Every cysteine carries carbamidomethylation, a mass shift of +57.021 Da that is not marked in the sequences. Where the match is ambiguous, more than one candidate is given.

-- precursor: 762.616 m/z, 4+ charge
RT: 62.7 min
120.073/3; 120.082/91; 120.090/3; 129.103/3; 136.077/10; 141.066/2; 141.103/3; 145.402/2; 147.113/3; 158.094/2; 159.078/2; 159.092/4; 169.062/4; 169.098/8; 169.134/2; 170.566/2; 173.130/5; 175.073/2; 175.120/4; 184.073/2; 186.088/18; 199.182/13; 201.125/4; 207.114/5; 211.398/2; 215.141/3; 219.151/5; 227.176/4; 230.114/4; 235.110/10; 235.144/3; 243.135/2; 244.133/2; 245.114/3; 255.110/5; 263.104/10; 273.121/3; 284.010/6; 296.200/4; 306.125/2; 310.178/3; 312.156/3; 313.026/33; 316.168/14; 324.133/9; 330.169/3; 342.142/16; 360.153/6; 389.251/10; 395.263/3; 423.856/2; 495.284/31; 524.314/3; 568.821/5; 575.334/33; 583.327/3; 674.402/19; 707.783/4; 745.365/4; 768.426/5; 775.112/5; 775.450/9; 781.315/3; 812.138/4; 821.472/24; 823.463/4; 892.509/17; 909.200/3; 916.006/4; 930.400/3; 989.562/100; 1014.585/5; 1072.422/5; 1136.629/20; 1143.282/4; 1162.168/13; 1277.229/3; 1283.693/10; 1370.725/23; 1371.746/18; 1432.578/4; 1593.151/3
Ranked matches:
1) ANSSPGNNSVDDSADFVSFFPAFVWTLR: 90%
Mods: none
Calculated mass: 3046.4097 Da
Share of listed intensity explained: 67%
Species: Homo sapiens
Observed mass: 3046.435 Da
Order not fixed by the main ion series: A1-N2, P5-V17, T26-L27
Fragment assignments:
mz,ion
120.082,F immonium
141.066,int SA-H2O
141.103,int PA-CO
158.094,a2
159.078,int SA
159.092,W immonium
169.062,b2-NH3
169.098,int PA
175.073,int SS
175.120,y1
186.088,b2
207.114,int SF-CO
215.141,int TL
235.110,int SF
255.110,b3-H2O
263.104,int DF
273.121,b3
316.168,int FPA
342.142,b4-H2O
360.153,b4
389.251,y3
495.284,y8++
568.821,y9++
575.334,y4
674.402,y5
821.472,y6
892.509,y7
989.562,y8
1136.629,y9
1283.693,y10
1370.725,y11

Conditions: Species sampled: Homo sapiens. Digestion protease: trypsin. The fragments were produced by HCD.